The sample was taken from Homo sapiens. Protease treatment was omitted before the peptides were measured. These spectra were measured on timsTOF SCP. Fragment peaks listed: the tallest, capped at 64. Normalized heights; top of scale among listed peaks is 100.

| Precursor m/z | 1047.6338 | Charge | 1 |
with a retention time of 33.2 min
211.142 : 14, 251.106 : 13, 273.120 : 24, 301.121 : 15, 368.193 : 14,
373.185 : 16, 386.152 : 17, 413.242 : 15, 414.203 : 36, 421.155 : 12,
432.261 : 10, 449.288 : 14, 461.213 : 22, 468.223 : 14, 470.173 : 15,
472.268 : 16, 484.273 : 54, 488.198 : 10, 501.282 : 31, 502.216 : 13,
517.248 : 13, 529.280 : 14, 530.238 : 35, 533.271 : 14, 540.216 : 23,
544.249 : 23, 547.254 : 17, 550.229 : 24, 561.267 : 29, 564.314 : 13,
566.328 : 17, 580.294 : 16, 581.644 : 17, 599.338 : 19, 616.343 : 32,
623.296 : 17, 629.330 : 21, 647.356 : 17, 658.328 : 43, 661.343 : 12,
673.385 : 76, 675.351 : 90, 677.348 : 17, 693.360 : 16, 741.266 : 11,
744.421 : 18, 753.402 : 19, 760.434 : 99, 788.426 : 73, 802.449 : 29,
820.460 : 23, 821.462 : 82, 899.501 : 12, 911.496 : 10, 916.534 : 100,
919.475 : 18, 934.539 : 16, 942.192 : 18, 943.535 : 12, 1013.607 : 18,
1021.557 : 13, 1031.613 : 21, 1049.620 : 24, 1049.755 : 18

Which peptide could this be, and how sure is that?
KVFGNEIKL
Match probability: 98%

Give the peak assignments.
int. GNEI 414.20, b4 432.26, b5-NH3 529.28, y5-NH3 599.34, y5 616.34, a6 647.36, b6-NH3 658.33, y6 673.39, b6 675.35, a7 760.43, b7 788.43, y7-H2O 802.45, y7 820.46, b8-NH3 899.50, b8 916.53

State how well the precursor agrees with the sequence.
From the calculated m/z, 1047.6197, an error of +13.5 ppm follows.

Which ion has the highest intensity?
It is b8 at m/z 916.534: the first 8 residues (KVFGNEIK), charge 1+.

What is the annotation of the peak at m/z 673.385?
It is y6 at m/z 673.385: the last 6 residues (GNEIKL), charge 1+.